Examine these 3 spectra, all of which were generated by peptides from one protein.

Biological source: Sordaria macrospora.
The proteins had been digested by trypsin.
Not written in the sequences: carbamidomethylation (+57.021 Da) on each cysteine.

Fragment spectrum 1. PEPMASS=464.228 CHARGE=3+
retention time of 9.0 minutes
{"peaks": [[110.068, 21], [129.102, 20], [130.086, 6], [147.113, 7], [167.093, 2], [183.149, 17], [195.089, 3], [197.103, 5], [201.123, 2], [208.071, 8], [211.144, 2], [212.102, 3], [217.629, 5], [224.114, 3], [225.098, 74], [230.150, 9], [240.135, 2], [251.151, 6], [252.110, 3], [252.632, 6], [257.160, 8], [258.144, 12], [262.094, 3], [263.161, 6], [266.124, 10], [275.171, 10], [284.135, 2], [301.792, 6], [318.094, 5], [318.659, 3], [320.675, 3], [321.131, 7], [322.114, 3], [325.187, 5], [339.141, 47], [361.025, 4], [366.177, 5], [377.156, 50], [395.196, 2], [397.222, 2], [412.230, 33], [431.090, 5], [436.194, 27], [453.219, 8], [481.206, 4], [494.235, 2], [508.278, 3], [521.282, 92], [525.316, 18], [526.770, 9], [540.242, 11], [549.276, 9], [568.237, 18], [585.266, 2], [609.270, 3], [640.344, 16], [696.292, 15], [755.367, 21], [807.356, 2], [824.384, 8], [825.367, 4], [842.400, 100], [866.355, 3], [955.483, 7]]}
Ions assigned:
129.102	y1-H2O
130.086	y1-NH3
147.113	y1
183.149	internal PI-CO
197.103	a2
201.123	internal IS
211.144	internal PI
212.102	internal NP
224.114	internal HN-CO
225.098	b2
251.151	internal LH
252.110	internal HN
257.160	y2-H2O
258.144	y2-NH3
263.161	y4(2+)
266.124	internal HQ
275.171	y2
318.094	internal SDN[Deamidated]
318.659	b6(2+)
320.675	y5(2+)
321.131	b3-H2O
322.114	b3-NH3
325.187	internal NPI
339.141	b3
366.177	internal N[Deamidated]LH
412.230	y3
436.194	b4
481.206	internal DN[Deamidated]LH
494.235	internal N[Deamidated]LHQ
521.282	a5
525.316	y4
526.770	y9(2+)
549.276	b5
640.344	y5
755.367	y6
824.384	y7-H2O
825.367	y7-NH3
842.400	y7
866.355	b8
955.483	y8
Top hit: SHNPISDN[Deamidated]LHQK (confident, 99%)

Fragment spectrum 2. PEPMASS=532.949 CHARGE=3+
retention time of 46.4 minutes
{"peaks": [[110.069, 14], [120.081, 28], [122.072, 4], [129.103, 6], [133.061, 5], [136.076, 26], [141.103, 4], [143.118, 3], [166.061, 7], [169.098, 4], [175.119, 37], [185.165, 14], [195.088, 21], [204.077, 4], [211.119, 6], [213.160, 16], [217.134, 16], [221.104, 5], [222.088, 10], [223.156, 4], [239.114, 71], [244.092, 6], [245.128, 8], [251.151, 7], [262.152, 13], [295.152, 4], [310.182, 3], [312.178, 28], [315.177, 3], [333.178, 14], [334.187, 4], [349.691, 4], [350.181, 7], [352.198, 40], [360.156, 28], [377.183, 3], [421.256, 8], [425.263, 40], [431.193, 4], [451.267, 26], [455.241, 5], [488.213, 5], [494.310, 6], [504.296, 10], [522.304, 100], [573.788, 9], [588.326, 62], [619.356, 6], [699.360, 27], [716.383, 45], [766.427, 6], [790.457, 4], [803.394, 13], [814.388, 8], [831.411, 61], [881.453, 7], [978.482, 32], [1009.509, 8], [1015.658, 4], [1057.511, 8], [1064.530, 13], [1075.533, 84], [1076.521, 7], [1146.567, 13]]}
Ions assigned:
120.081	F immonium
136.076	Y immonium
141.103	internal AP-CO
169.098	internal AP
175.119	y1
185.165	internal LV-CO
211.119	a2
213.160	internal LV
217.134	b4-H2O(2+)
221.104	b2-H2O
223.156	internal HL-CO
239.114	b2
244.092	internal DQ
245.128	internal PF
251.151	internal HL
295.152	y2-NH3
310.182	b6(2+)
312.178	y2
334.187	b3-H2O
350.181	y5-NH3(2+)
352.198	b3
360.156	internal PFD
421.256	internal HLVA
425.263	y3
431.193	internal APFD
451.267	b4
488.213	internal PFDQ
494.310	a5
504.296	b5-H2O
522.304	b5
573.788	y9(2+)
588.326	y4
619.356	b6
699.360	y5-NH3
716.383	y5
766.427	b7
814.388	y6-NH3
831.411	y6
881.453	b8
978.482	y7
1009.509	b9
1075.533	y8
1146.567	y9
Top hit: THLVAPFDQYLHR (confident, 99%)

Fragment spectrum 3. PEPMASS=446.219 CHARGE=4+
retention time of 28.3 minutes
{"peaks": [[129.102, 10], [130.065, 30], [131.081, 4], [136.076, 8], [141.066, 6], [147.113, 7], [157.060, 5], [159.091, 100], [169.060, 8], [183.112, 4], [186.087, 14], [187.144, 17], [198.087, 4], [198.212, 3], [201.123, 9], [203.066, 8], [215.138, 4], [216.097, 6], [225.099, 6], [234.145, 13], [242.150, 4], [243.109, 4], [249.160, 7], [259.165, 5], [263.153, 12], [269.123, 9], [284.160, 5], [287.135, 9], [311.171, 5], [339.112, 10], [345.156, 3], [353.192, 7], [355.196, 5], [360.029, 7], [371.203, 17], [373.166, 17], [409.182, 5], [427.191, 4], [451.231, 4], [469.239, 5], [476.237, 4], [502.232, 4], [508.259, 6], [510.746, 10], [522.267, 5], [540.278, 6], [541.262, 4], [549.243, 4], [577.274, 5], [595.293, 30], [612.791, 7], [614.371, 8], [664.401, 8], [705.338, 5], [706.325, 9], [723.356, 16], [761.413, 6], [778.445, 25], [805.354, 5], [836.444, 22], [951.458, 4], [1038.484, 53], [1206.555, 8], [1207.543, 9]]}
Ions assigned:
129.102	y1-H2O
147.113	y1
159.091	W immonium
169.060	b2-NH3
183.112	internal LS-H2O
186.087	b2
187.144	internal TL-CO
198.087	internal NT-H2O
201.123	internal LS
203.066	internal SD
215.138	internal TL
216.097	internal NT
225.099	internal SH
234.145	y2
242.150	internal LQ
269.123	b3-H2O
287.135	b3
345.156	internal SAW
353.192	y3-H2O
371.203	y3
469.239	b5-H2O
476.237	y8(2+)
502.232	internal WSDL
508.259	y4
510.746	y9-H2O(2+)
540.278	b6-H2O
541.262	b6-NH3
577.274	y5-H2O
595.293	y5
612.791	y10(2+)
705.338	y6-H2O
706.325	b13(2+)
723.356	y6
836.444	y7
951.458	y8
1038.484	y9
1206.555	y10-H2O
1207.543	y10-NH3
Top hit: ANTLSAWSDLQSHHSK (confident, 99%)

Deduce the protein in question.
Glucose-6-phosphate isomerase (SMACR_00816, A0A8S9A3C7).

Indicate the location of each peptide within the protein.
ANTLSAWSDLQSHHSK (4-19), THLVAPFDQYLHR (347-359), SHNPISDNLHQK (424-435).

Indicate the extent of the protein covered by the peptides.
41 of 561 residues, which is 7%.